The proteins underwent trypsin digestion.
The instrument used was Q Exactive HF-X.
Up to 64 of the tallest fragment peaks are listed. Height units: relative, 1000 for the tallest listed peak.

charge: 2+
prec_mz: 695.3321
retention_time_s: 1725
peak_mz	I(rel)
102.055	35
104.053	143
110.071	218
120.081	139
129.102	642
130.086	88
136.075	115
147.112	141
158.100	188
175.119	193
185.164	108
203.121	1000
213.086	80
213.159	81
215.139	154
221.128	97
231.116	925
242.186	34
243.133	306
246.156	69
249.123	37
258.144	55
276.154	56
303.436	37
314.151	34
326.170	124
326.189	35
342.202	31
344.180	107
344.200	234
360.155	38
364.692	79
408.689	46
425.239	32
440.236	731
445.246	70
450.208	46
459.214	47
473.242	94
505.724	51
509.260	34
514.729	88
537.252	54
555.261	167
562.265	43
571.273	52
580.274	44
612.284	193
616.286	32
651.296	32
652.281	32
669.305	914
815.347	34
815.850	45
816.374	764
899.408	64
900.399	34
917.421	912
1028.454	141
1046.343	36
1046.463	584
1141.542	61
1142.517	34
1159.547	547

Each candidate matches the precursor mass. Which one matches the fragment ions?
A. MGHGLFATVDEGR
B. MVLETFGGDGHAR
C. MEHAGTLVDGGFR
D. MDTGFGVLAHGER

B, MVLETFGGDGHAR.

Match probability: 99%
Fragment annotation: 203.121 a2, 231.116 b2, 669.305 y7, 917.421 y9, 816.374 y8, 440.236 y4, 1046.463 y10, 1159.547 y11, 243.133 internal-LE, 344.200 b3, 110.071 immonium H, 175.119 y1, 612.284 y6, 555.261 y5, 215.139 internal-LE-CO, 104.053 immonium M, 1028.454 y10-H2O, 120.081 immonium F, 326.170 internal-LET-H2O, 185.164 internal-VL-CO, 344.180 internal-LET, 221.128 internal-TF-CO, 473.242 b4, 514.729 y10-H2O++, 213.159 internal-VL, 445.246 a4, 246.156 y2, 899.408 y9-H2O, 1141.542 y11-H2O, 537.252 y5-H2O, 571.273 y11-H2O++, 459.214 y9++, 408.689 y8++, 450.208 y9-H2O++, 580.274 y11++, 249.123 internal-TF, 102.055 immonium E, 326.189 b3-H2O, 1142.517 y11-NH3, 900.399 y9-NH3, 651.296 y7-H2O, 652.281 y7-NH3, 342.202 internal-VLE